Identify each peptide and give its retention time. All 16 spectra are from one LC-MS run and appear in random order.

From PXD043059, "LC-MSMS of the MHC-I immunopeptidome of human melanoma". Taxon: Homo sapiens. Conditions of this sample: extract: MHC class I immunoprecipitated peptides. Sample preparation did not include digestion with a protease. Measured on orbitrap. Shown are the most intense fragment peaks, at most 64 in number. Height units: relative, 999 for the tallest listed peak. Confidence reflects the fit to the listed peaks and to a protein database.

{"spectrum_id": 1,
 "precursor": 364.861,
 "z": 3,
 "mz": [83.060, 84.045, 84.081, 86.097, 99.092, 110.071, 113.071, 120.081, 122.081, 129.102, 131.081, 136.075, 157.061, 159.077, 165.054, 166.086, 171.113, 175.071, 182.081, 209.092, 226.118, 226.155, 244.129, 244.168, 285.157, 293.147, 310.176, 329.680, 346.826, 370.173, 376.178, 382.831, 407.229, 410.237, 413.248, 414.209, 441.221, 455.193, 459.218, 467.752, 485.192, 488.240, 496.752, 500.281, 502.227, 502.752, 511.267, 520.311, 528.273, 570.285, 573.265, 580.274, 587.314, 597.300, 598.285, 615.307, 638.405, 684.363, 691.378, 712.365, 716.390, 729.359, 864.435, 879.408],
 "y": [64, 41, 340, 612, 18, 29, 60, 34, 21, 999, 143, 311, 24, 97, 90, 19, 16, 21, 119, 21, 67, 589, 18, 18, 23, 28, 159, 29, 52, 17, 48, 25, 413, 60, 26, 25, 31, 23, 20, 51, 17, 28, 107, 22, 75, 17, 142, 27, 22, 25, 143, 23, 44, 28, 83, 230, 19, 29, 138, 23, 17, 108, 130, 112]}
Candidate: ASDKGNLPKY
Match probability: 0.99
Fragment matches:
182.08 → y1
310.18 → y2
407.23 → y3
520.31 → y4
691.38 → y6
410.24 → y7++
467.75 → y8++
511.27 → y9++
159.08 → b2
459.22 → b5
573.27 → b6
293.15 → y2-NH3
502.75 → y9-NH3++
131.08 → a2
285.16 → int. GNL
413.25 → int. KGNL
84.08 → immonium K-NH3
86.10 → immonium L/I
136.08 → immonium Y
Elution time: 36.4 minutes

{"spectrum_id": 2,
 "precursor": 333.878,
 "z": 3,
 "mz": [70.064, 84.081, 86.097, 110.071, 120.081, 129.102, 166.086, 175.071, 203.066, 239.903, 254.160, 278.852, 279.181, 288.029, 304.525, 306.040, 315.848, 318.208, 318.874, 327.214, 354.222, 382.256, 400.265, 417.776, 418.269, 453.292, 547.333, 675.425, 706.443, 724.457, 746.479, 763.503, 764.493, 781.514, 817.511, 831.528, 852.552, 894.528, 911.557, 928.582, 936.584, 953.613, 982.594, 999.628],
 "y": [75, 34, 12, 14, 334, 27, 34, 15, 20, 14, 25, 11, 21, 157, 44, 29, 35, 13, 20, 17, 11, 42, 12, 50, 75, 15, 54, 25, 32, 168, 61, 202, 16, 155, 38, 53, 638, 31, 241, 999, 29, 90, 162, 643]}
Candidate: APRKPRKF
Match probability: 0.99
Fragment matches:
166.09 → y1
547.33 → y4
675.43 → y5
831.53 → y6
928.58 → y7
453.29 → b4
706.44 → b6
417.78 → b7++
911.56 → y7-NH3
817.51 → b7-NH3
254.16 → int. PR
382.26 → int. PRK
763.50 → int. PRKPRK
70.06 → immonium P
84.08 → immonium K-NH3
120.08 → immonium F
Elution time: 15.4 minutes

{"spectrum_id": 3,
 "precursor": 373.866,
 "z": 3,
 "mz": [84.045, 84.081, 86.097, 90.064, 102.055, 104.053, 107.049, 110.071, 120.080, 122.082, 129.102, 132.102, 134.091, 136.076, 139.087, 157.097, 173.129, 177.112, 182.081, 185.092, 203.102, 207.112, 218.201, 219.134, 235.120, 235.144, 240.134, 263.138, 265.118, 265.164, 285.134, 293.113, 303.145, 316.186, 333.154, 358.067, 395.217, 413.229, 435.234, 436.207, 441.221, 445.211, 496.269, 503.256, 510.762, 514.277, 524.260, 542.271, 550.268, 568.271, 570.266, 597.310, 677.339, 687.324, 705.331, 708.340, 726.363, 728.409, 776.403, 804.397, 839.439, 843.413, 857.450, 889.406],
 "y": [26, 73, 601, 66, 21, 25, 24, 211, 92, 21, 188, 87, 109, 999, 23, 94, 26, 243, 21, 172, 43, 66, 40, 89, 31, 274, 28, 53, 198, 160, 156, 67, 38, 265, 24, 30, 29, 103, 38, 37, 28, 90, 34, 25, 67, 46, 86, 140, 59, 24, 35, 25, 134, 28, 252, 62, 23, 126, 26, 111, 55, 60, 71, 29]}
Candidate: VYEKFHPSI
Match probability: 0.99
Fragment matches:
132.10 → y1
219.13 → y2
316.19 → y3
728.41 → y6
857.45 → y7
510.76 → y8++
263.14 → b2
804.40 → b6
435.23 → y4-H2O
839.44 → y7-H2O
235.14 → a2
157.10 → int. PS-CO
185.09 → int. PS
235.12 → int. HP
265.12 → int. YE-CO
285.13 → int. FH
293.11 → int. YE
413.23 → int. KFH
542.27 → int. EKFH
84.05 → immonium E-H2O
84.08 → immonium K-NH3
86.10 → immonium L/I
102.06 → immonium E
110.07 → immonium H
120.08 → immonium F
136.08 → immonium Y
Elution time: 56.7 minutes

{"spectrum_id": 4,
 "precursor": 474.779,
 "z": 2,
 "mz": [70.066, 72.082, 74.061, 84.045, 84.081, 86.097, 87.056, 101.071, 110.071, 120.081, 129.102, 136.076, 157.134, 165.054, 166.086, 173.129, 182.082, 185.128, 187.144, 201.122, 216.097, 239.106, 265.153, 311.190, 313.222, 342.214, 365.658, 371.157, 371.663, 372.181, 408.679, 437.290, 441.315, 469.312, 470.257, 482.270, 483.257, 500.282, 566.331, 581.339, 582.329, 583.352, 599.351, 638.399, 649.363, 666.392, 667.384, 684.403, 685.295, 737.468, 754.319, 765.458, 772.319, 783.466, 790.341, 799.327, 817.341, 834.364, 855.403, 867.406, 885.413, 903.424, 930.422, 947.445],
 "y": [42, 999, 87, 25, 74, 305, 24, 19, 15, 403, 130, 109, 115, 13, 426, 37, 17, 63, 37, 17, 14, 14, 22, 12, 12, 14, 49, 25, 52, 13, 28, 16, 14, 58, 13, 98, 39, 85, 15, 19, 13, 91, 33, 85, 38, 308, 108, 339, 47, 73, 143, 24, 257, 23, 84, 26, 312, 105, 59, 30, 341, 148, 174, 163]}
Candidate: ALKGVNTVF
Match probability: 0.99
Fragment matches:
166.09 → y1
265.15 → y2
185.13 → b2
313.22 → b3
469.31 → b5
583.35 → b6
684.40 → b7
783.47 → b8
566.33 → b6-NH3
666.39 → b7-H2O
667.38 → b7-NH3
765.46 → b8-H2O
157.13 → a2
441.32 → a5
173.13 → int. TV-CO
201.12 → int. TV
216.10 → int. NT
72.08 → immonium V
74.06 → immonium T
84.08 → immonium K-NH3
86.10 → immonium L/I
87.06 → immonium N
120.08 → immonium F
Elution time: 69.0 minutes

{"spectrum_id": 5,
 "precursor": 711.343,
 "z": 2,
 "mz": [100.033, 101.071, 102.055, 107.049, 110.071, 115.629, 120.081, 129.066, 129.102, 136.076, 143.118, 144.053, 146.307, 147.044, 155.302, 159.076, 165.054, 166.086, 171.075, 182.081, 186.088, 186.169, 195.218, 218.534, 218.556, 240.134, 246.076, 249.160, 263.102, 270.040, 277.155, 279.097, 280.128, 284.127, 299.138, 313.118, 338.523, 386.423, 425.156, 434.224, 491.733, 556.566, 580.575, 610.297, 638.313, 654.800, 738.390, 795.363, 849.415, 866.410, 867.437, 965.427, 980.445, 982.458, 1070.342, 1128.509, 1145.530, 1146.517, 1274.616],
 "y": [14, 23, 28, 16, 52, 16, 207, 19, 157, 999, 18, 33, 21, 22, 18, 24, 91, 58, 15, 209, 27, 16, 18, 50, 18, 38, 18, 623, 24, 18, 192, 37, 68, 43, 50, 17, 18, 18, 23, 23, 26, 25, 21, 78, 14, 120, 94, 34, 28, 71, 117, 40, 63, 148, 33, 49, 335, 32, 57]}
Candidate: LYYDEKKMANF
Match probability: 0.99
Fragment matches:
166.09 → y1
280.13 → y2
610.30 → y5
738.39 → y6
867.44 → y7
434.22 → y7++
982.46 → y8
491.73 → y8++
1145.53 → y9
654.80 → y10++
277.16 → b2
263.10 → y2-NH3
849.42 → y7-H2O
965.43 → y8-NH3
1128.51 → y9-NH3
795.36 → b6-NH3
249.16 → a2
186.09 → int. AN
279.10 → int. YD
102.06 → immonium E
120.08 → immonium F
136.08 → immonium Y
Elution time: 63.3 minutes

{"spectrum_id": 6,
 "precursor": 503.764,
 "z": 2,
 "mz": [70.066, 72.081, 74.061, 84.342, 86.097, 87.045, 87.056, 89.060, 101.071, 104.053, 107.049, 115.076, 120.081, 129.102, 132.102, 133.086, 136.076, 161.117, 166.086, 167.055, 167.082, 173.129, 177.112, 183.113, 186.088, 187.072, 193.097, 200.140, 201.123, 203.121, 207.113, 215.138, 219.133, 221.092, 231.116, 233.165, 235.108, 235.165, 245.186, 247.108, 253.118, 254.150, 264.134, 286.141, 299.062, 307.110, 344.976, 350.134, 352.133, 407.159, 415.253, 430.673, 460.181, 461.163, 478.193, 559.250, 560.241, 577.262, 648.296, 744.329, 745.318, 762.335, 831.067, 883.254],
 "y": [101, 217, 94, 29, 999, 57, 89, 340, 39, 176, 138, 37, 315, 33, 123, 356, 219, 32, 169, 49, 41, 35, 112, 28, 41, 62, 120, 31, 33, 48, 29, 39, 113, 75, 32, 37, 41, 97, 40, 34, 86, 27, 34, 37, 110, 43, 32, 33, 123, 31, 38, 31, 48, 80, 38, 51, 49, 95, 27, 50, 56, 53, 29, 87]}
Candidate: QYGEVANLL
Match probability: 0.98
Fragment matches:
132.10 → y1
245.19 → y2
478.19 → b4
577.26 → b5
648.30 → b6
762.34 → b7
460.18 → b4-H2O
461.16 → b4-NH3
559.25 → b5-H2O
560.24 → b5-NH3
744.33 → b7-H2O
745.32 → b7-NH3
101.07 → a1
264.13 → a2
286.14 → int. GEV
350.13 → int. YGE
72.08 → immonium V
86.10 → immonium L/I
87.06 → immonium N
136.08 → immonium Y
Elution time: 88.6 minutes

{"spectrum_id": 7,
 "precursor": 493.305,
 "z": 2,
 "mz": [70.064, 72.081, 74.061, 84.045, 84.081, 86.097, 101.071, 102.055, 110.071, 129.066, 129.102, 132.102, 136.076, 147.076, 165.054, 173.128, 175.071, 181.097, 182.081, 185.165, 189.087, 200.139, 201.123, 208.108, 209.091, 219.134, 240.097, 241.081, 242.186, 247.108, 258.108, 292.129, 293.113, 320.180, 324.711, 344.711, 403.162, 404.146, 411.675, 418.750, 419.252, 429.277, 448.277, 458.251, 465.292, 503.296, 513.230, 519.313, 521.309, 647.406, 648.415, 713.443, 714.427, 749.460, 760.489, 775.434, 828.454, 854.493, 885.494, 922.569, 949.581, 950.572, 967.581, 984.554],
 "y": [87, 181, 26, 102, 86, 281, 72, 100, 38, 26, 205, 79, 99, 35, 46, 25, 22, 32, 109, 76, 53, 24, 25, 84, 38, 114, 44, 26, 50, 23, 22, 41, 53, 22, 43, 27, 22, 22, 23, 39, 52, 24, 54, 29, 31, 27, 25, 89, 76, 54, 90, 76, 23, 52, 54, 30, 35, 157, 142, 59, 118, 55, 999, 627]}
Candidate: QPLKAKTSL
Match probability: 0.99
Fragment matches:
132.10 → y1
219.13 → y2
320.18 → y3
448.28 → y4
519.31 → y5
647.41 → y6
760.49 → y7
429.28 → y8++
201.12 → y2-H2O
208.11 → b2-H2O
209.09 → b2-NH3
521.31 → b5-NH3
648.42 → b6-H2O
324.71 → b6-H2O++
749.46 → b7-H2O
418.75 → b8-H2O++
101.07 → a1
70.06 → immonium P
74.06 → immonium T
84.05 → immonium Q-NH3
84.08 → immonium K-NH3
86.10 → immonium L/I
Elution time: 36.8 minutes

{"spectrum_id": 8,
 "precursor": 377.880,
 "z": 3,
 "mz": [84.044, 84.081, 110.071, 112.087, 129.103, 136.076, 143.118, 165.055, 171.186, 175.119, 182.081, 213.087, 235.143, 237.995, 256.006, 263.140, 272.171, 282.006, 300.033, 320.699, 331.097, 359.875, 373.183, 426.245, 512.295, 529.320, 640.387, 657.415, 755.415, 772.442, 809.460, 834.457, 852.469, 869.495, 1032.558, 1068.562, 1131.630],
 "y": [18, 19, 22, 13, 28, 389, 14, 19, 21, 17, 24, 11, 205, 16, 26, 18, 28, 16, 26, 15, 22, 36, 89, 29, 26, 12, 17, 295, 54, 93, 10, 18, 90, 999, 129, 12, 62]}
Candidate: VYPDKTRPR
Match probability: 0.99
Fragment matches:
175.12 → y1
272.17 → y2
529.32 → y4
657.42 → y5
772.44 → y6
869.50 → y7
1032.56 → y8
263.14 → b2
512.30 → y4-NH3
640.39 → y5-NH3
320.70 → y5-NH3++
755.42 → y6-NH3
852.47 → y7-NH3
426.25 → y7-H2O++
235.14 → a2
1131.63 → p
213.09 → int. PD
84.08 → immonium K-NH3
112.09 → immonium R-NH3
136.08 → immonium Y
Elution time: 20.7 minutes

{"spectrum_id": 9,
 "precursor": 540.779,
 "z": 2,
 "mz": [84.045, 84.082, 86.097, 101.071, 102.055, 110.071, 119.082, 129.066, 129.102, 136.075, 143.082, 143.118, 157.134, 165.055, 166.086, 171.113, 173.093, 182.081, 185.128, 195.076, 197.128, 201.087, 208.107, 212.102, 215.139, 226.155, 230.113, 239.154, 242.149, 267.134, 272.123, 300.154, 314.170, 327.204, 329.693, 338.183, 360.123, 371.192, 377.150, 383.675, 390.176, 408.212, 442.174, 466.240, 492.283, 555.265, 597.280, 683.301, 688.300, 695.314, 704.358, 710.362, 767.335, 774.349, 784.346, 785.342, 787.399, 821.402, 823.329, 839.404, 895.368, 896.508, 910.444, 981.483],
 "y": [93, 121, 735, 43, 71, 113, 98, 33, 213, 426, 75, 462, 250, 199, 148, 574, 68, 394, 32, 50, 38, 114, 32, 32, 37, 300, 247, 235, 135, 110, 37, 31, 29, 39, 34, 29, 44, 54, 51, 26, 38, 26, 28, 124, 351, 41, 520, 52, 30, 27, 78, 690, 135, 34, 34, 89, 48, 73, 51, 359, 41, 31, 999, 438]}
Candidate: VAAEIMQRY
Match probability: 0.99
Fragment matches:
182.08 → y1
338.18 → y2
466.24 → y3
597.28 → y4
710.36 → y5
839.40 → y6
910.44 → y7
981.48 → y8
171.11 → b2
242.15 → b3
371.19 → b4
821.40 → y6-H2O
143.12 → a2
143.08 → int. AA
173.09 → int. AE-CO
201.09 → int. AE
272.12 → int. AAE
314.17 → int. AEI
84.05 → immonium E-H2O
86.10 → immonium L/I
101.07 → immonium Q
102.06 → immonium E
136.08 → immonium Y
Elution time: 59.3 minutes

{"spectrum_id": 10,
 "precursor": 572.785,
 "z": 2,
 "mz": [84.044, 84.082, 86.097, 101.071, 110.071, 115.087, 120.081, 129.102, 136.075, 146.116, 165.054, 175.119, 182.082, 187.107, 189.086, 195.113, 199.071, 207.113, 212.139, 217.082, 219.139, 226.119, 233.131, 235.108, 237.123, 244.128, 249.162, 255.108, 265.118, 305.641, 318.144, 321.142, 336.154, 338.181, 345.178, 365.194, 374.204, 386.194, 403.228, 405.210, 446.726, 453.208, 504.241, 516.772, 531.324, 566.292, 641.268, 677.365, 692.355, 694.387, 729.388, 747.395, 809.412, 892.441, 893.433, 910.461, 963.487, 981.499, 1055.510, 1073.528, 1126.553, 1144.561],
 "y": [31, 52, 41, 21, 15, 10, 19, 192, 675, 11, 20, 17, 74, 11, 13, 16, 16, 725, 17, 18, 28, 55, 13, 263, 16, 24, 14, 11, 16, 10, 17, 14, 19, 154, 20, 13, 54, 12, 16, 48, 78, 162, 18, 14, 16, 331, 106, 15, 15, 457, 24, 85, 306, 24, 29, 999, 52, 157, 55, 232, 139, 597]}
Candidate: AYTDKIDRY
Match probability: 0.99
Fragment matches:
182.08 → y1
338.18 → y2
453.21 → y3
566.29 → y4
694.39 → y5
809.41 → y6
405.21 → y6++
910.46 → y7
1073.53 → y8
235.11 → b2
336.15 → b3
692.36 → b6
963.49 → b8
677.37 → y5-NH3
892.44 → y7-H2O
893.43 → y7-NH3
446.73 → y7-H2O++
1055.51 → y8-H2O
318.14 → b3-H2O
207.11 → a2
1144.56 → p
189.09 → int. TD-CO
199.07 → int. TD-H2O
217.08 → int. TD
237.12 → int. YT-CO
244.13 → int. DK
265.12 → int. YT
345.18 → int. TDK
84.08 → immonium K-NH3
86.10 → immonium L/I
136.08 → immonium Y
Elution time: 43.3 minutes

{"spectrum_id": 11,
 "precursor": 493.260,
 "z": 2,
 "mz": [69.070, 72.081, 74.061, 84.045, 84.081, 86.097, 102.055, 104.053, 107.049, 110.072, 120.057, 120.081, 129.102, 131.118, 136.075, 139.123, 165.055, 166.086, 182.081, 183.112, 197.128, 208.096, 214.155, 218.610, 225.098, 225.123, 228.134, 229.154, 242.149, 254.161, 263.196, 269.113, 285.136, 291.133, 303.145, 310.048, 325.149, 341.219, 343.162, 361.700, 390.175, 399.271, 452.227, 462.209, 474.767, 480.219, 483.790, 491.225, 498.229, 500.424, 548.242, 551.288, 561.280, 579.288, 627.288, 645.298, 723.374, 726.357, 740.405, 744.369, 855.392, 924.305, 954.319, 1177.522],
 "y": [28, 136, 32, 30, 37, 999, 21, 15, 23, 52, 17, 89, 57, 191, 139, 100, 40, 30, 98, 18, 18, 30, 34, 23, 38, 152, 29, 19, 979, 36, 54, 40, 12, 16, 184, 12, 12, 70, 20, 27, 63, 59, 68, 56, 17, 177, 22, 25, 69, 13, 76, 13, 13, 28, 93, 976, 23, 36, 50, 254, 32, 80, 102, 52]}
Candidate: IQVPGTSHF
Match probability: 0.99
Fragment matches:
166.09 → y1
303.15 → y2
390.18 → y3
491.23 → y4
548.24 → y5
645.30 → y6
744.37 → y7
242.15 → b2
341.22 → b3
285.14 → y2-H2O
627.29 → y6-H2O
726.36 → y7-H2O
855.39 → y8-NH3
225.12 → b2-NH3
214.16 → a2
197.13 → int. VP
225.10 → int. SH
228.13 → int. QV
343.16 → int. PGTS
480.22 → int. PGTSH
72.08 → immonium V
74.06 → immonium T
84.05 → immonium Q-NH3
86.10 → immonium L/I
110.07 → immonium H
120.08 → immonium F
Elution time: 64.9 minutes

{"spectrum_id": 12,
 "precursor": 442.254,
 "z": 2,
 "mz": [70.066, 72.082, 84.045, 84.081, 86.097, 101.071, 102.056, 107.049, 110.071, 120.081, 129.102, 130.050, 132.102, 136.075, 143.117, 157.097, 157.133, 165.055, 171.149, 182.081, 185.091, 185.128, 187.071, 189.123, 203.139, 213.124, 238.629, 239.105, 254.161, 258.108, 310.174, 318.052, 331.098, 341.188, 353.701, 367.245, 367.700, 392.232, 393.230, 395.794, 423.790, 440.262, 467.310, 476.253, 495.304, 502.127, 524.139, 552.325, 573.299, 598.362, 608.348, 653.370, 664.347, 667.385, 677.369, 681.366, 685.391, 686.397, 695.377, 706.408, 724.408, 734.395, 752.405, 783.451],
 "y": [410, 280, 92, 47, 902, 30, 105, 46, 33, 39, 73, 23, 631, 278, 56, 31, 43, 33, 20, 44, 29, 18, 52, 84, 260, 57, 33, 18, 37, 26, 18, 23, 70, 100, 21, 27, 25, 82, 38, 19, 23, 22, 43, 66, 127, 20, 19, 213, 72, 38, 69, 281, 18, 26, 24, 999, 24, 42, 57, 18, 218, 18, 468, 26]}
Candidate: RPLGAGEAL
Match probability: 0.99
Fragment matches:
132.10 → y1
203.14 → y2
254.16 → b2
367.25 → b3
495.30 → b5
552.33 → b6
681.37 → b7
341.19 → b7++
752.41 → b8
185.13 → y2-H2O
664.35 → b7-NH3
734.40 → b8-H2O
367.70 → b8-H2O++
467.31 → a5
653.37 → a7
724.41 → a8
187.07 → int. GE
258.11 → int. AGE
70.07 → immonium P
84.05 → immonium E-H2O
86.10 → immonium L/I
102.06 → immonium E
Elution time: 51.0 minutes

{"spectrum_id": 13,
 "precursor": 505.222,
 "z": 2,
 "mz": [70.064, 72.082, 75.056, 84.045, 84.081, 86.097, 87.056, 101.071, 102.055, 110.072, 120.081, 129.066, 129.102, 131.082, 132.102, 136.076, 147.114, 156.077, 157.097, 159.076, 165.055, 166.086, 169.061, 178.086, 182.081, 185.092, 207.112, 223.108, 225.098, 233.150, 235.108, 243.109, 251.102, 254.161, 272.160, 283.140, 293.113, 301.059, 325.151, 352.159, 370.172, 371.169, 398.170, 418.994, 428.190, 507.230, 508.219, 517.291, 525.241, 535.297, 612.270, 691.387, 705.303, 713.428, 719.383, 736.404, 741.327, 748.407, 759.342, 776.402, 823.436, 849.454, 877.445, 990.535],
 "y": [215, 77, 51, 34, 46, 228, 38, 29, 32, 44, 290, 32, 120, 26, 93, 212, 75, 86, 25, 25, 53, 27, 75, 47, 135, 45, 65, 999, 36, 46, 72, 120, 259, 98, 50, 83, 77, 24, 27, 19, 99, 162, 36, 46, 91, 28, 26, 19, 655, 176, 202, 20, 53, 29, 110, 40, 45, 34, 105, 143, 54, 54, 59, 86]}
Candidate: SYFSPGQSH
Match probability: 0.99
Fragment matches:
156.08 → y1
243.11 → y2
371.17 → y3
428.19 → y4
525.24 → y5
612.27 → y6
759.34 → y7
251.10 → b2
398.17 → b3
225.10 → y2-H2O
507.23 → y5-H2O
508.22 → y5-NH3
741.33 → y7-H2O
223.11 → a2
370.17 → a3
157.10 → int. SP-CO
185.09 → int. SP
207.11 → int. FS-CO
235.11 → int. FS
283.14 → int. PGQ
70.06 → immonium P
84.05 → immonium Q-NH3
101.07 → immonium Q
110.07 → immonium H
120.08 → immonium F
136.08 → immonium Y
Elution time: 44.7 minutes

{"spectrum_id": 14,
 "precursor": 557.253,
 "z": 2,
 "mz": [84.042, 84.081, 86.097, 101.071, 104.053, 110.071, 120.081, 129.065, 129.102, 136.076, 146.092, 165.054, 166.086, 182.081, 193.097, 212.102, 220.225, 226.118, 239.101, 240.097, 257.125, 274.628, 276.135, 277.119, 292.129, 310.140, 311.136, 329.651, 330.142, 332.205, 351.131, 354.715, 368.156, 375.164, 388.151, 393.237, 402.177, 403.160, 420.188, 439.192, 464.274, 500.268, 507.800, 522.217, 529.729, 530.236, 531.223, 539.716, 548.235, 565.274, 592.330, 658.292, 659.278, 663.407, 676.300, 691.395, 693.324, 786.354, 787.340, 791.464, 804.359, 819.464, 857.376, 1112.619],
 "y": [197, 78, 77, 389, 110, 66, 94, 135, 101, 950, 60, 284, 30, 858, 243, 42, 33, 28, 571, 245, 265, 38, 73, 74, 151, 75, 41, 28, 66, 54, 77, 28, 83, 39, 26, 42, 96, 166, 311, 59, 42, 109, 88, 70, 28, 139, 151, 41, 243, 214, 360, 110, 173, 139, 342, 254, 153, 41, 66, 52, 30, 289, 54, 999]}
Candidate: QQYQQQAGY
Match probability: 0.99
Fragment matches:
182.08 → y1
239.10 → y2
310.14 → y3
857.38 → y7
257.13 → b2
420.19 → b3
676.30 → b5
804.36 → b6
292.13 → y3-H2O
240.10 → b2-NH3
402.18 → b3-H2O
403.16 → b3-NH3
530.24 → b4-H2O
531.22 → b4-NH3
658.29 → b5-H2O
659.28 → b5-NH3
786.35 → b6-H2O
787.34 → b6-NH3
101.07 → a1
129.07 → int. AG
136.08 → immonium Y
Another precursor seems to contribute: RVHAQVQQF (2+, m/z 556.80): y1 166.09, b3 393.24, b4 464.27, b5 592.33, b6 691.40
Elution time: 38.1 minutes

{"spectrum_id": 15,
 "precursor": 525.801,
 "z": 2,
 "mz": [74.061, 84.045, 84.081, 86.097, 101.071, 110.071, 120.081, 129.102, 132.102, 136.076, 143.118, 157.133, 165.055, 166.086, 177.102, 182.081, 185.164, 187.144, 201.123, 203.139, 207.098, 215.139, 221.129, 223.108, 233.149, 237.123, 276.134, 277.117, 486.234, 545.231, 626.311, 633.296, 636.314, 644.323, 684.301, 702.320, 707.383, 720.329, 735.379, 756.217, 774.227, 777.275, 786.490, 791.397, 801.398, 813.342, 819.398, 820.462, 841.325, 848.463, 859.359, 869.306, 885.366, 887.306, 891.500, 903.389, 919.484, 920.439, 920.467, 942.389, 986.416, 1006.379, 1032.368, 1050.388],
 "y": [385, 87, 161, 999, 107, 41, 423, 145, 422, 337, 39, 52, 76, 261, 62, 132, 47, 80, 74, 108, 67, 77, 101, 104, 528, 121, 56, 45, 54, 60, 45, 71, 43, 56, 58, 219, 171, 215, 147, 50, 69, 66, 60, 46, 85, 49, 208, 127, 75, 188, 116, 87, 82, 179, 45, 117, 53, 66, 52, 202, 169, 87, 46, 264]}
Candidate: TYQRSVLAL
Match probability: 0.99
Fragment matches:
132.10 → y1
203.14 → y2
786.49 → y7
636.31 → b5
735.38 → b6
848.46 → b7
919.48 → b8
74.06 → a1
237.12 → a2
707.38 → a6
891.50 → a8
84.05 → immonium Q-NH3
86.10 → immonium L/I
101.07 → immonium Q
136.08 → immonium Y
Another precursor seems to contribute: KQNDFSVTL (2+, m/z 526.28): y2 233.15, b4 486.23, b5 633.30, b6 720.33, b7 819.40
Elution time: 71.4 minutes

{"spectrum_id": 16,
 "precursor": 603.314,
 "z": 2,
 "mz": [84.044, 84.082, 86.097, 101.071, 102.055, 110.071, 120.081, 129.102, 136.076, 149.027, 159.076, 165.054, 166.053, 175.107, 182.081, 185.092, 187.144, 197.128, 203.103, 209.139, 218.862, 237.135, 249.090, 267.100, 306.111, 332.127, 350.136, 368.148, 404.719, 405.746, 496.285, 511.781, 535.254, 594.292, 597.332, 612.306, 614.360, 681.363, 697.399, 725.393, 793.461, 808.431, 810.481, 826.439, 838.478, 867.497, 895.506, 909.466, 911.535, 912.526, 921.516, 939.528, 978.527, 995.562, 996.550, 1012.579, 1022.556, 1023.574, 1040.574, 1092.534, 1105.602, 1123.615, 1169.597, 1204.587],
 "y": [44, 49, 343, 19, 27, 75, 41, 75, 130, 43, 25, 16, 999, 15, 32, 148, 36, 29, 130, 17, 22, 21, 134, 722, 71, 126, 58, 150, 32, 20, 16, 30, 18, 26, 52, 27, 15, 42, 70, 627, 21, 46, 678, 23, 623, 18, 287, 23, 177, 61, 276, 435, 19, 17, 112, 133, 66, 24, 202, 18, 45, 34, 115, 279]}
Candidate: LPRETQITTM[Oxidation]
Match probability: 0.99
Fragment matches:
166.05 → y1
267.10 → y2
368.15 → y3
1092.53 → y9
496.29 → b4
597.33 → b5
725.39 → b6
838.48 → b7
939.53 → b8
1040.57 → b9
203.10 → y2-CH4SO
249.09 → y2-H2O
350.14 → y3-H2O
921.52 → b8-H2O
1022.56 → b9-H2O
511.78 → b9-H2O++
697.40 → a6
810.48 → a7
911.54 → a8
1012.58 → a9
612.31 → int. PRETQ
84.04 → immonium E-H2O
86.10 → immonium L/I
101.07 → immonium Q
102.06 → immonium E
Elution time: 46.8 minutes